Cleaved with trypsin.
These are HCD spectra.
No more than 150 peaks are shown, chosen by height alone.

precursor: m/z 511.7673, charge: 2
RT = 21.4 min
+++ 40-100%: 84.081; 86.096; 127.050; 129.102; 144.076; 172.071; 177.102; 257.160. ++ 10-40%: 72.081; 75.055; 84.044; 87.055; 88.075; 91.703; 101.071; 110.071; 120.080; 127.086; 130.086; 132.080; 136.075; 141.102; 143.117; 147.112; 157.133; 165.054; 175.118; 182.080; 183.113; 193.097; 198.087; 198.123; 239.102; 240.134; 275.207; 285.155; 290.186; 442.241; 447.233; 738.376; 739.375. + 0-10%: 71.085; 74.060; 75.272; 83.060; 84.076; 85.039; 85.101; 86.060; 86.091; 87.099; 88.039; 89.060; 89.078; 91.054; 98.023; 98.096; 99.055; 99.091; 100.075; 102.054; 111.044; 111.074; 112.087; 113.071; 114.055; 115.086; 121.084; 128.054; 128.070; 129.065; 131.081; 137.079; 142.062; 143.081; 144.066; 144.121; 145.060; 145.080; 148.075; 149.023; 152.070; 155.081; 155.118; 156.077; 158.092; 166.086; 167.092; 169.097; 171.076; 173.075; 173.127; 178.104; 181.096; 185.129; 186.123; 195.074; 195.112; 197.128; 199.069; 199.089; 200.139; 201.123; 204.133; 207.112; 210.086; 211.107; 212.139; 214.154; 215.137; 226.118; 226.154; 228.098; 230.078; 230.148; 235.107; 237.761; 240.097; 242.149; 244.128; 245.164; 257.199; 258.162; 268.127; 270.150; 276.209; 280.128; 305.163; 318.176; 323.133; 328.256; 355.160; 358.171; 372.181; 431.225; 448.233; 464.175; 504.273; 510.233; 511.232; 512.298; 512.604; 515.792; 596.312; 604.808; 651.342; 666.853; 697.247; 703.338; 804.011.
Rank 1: (cam)-NISFNDKK, probability 0.70
Fragment ions:
imm K-NH3	84.081
imm L/I	86.096
imm N	87.055
imm L/I+i	87.099
imm D	88.039
imm F	120.080
imm F+i	121.084
y1-H2O	129.102
y1-NH3	130.086
a1	144.076
a1+i	145.080
y1	147.112
b1	172.071
b1+i	173.075
y4-NH3^2	244.128
a2	257.160
a2+i	258.162
b2-NH3	268.127
y2	275.207
y2+i	276.209
b2	285.155
b3-NH3	355.160
internal NDK	358.171
internal SFND	464.175
y4	504.273
y5	651.342
y6	738.376
y6+i	739.375